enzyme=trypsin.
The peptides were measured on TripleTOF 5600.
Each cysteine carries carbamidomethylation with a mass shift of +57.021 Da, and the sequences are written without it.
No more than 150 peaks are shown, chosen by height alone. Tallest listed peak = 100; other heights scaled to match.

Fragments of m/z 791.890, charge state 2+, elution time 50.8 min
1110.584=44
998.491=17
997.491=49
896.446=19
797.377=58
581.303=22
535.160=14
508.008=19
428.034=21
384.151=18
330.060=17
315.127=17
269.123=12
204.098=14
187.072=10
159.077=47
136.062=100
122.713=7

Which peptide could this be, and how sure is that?
DAQSALTVSETTFGR
Est. probability: 0.99

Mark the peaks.
- y5, 581.303
- y7, 797.377
- y8, 896.446
- y9, 997.491
- y10, 1110.584
- b2, 187.072
- b3, 315.127
- b4-H2O, 384.151
- a2, 159.077
- y9 13C, 998.491

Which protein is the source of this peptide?
Large ribosomal subunit protein uL4 (rplD, A6TEX1), residues 7 to 21.

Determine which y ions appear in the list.
y5, y7, y8, y9 and y10.